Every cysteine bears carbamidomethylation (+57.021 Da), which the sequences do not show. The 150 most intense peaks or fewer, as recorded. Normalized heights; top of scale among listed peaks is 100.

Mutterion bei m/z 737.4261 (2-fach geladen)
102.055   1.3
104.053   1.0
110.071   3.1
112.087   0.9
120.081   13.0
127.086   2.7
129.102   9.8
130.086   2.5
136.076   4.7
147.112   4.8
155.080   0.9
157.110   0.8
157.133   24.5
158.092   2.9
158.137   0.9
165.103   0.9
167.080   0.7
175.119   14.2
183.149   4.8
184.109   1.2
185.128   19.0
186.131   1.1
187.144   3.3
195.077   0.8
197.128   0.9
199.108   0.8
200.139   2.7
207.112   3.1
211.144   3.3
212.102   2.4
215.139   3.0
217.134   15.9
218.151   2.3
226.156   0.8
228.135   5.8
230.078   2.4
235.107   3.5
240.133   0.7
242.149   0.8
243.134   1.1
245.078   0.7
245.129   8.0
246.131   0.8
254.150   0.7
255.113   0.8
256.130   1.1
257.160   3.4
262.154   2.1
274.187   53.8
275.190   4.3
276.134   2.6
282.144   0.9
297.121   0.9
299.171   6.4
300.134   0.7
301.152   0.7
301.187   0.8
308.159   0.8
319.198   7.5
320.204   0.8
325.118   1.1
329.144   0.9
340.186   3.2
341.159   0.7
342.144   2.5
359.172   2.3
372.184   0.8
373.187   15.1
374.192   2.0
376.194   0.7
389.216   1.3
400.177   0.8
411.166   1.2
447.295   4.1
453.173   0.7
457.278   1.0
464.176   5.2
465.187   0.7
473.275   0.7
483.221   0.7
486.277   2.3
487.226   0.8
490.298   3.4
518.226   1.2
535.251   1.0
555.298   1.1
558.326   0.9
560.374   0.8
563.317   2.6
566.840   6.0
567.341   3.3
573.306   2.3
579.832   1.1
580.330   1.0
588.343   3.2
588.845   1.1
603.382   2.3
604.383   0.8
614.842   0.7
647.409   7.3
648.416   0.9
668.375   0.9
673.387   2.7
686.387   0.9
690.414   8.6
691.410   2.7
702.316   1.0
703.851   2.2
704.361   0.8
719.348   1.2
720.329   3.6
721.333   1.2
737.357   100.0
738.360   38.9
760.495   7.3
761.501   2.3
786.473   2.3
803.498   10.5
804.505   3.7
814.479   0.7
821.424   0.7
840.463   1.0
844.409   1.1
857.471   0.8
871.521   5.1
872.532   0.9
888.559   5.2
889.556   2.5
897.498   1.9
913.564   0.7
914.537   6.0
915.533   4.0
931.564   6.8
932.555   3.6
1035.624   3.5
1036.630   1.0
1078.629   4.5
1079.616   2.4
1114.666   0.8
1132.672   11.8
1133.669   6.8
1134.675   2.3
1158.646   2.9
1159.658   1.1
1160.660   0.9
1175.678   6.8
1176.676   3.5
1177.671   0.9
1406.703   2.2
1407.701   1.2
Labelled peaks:
mz,ion
147.112,y1+ +K
218.151,y2+ +A
319.198,y3+ +T
490.298,y4+ +K(+43.01)
603.382,y5+ +L
690.414,y6+ +S
803.498,y7+ +L
931.564,y8+ +Q
1078.629,y9+ +F
1175.678,y10+ +P
588.343,y10++
185.128,b2+ +AL
299.171,b3+ +N
129.102,y1-H2O+
130.086,y1-NH3+
200.139,y2-H2O+
301.187,y3-H2O+
473.275,y4-NH3+
673.387,y6-NH3+
786.473,y7-NH3+
914.537,y8-NH3+
457.278,y8-H2O++
1158.646,y10-NH3+
579.832,y10-NH3++
282.144,b3-NH3+
157.133,a2+
359.172,int(NPF)
373.187,int(PFQ)
389.216,int(FQL)
573.306,int(PFQLS)
686.387,int(PFQLSL)
120.081,immonium F
158.137,a2+ M+1
186.131,b2+ M+1
320.204,y3+ M+1
374.192,int(PFQ) M+1
580.330,y10-NH3++ M+1
588.845,y10++ M+1
604.383,y5+ M+1
804.505,y7+ M+1
915.533,y8-NH3+ M+1
1159.658,y10-NH3+ M+1
1160.660,y10-NH3+ M+2
1176.676,y10+ M+1
1177.671,y10+ M+2
Call: ALNPFQLSLK(+43.01)TAK (90%)
Theoretical neutral mass: 1472.8351 Da; Mass error: +1.7 ppm; Bond coverage: 11 of 12; Taxon: Dreissena polymorpha; Measured neutral mass: 1472.838 Da

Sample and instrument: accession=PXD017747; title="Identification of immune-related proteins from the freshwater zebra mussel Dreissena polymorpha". Species: Dreissena polymorpha. Protein cleavage by trypsin. Instrument | Q Exactive HF.